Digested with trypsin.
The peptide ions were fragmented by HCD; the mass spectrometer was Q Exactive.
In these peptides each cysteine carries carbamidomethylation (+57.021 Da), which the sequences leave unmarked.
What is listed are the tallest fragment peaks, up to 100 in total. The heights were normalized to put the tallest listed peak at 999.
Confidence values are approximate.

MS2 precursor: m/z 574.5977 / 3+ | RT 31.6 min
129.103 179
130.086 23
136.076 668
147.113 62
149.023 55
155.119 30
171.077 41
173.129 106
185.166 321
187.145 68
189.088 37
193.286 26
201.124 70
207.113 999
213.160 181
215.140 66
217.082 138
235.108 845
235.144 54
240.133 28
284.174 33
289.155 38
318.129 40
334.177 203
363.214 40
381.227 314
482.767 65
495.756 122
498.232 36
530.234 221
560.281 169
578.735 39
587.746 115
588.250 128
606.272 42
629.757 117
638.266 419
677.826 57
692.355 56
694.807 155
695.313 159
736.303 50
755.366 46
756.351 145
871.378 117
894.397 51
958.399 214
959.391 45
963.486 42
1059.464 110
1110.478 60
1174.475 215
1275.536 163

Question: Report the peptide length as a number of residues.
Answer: It has 15 residues.

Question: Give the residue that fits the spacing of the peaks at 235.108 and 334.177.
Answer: The spacing of 99.069 matches valine (V), whose residue mass is 99.068.

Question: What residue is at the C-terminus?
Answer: Lysine, i.e. K.

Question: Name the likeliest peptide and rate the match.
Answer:
* AYVITDTSDM[Oxidation]NNPHK: 0.99

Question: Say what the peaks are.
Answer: y1+ (147.11), y2+ (284.17), y3+ (381.23), y6+ (756.35), y7+ (871.38), y8+ (958.40), y9+ (1059.46), y9++ (530.23), y10+ (1174.48), y10++ (587.75), y11+ (1275.54), y11++ (638.27), y12++ (694.81), b2+ (235.11), b3+ (334.18), y1-H2O+ (129.10), y1-NH3+ (130.09), y3-H2O+ (363.21), y6-CH4SO+ (692.36), y9-CH4SO++ (498.23), y10-CH4SO+ (1110.48), y10-H2O++ (578.74), y11-CH4SO++ (606.27), y11-NH3++ (629.76), a2+ (207.11), TS-H2O internal (171.08), VI-CO internal (185.17), IT-CO internal (187.15), TS internal (189.09), VI internal (213.16), IT internal (215.14), TD internal (217.08), TDT internal (318.13), imm(Y) (136.08), y10++ isotope (588.25), y12++ isotope (695.31)

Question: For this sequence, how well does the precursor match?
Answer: Error -0.8 ppm vs. calculated m/z 574.5982.

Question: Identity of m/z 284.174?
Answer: m/z 284.174 = y2+; the last 2 residues (HK), charge 1+.

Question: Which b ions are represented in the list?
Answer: b2 and b3.

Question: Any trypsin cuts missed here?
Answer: No missed cleavages.